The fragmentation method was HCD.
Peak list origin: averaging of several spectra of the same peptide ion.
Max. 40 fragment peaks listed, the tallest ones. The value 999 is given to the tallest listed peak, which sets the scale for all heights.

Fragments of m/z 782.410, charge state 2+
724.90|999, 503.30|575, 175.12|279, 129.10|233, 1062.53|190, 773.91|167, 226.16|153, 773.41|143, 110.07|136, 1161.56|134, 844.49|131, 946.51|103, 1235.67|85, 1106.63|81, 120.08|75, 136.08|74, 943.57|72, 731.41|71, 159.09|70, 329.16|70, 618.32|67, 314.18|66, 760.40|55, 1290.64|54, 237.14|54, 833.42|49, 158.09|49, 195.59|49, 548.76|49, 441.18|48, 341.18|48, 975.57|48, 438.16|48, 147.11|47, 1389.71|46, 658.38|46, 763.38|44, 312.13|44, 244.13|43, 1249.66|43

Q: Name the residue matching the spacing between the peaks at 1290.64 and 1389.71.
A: The two peaks differ by 99.07; this matches valine (V), residue mass 99.07.

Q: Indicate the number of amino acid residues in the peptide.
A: The peptide is 14 residues long.

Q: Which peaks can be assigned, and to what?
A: 175.12 y1 +R, 503.30 y5, 618.32 y6 +D, 731.41 y7 +I, 844.49 y8 +L, 943.57 y9 +V, 1106.63 y10 +Y, 1235.67 y11 +E, 724.90 y13++ +GR, 329.16 b3 +DGR, 833.42 b7, 946.51 b8 +I, 1290.64 b12, 1389.71 b13 +V, 158.09 y1-NH3, 312.13 b3-NH3, 441.18 b4-NH3, 773.41 precursor-H2O++, 773.91 precursor-NH3++, 136.08 Y immonium

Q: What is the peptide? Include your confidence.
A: DGREYVLIDTAGVR (almost certain)

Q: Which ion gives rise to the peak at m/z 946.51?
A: m/z 946.51 is b8: the first 8 residues (DGREYVLI), charge 1+.

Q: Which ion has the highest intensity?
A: m/z 724.90 is y13++: the last 13 residues (GREYVLIDTAGVR), charge 2+.

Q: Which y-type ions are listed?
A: y1, y5, y6, y7, y8, y9, y10, y11 and y13.

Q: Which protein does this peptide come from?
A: GTPase Der (der, P0A6P5), residues 248 to 261.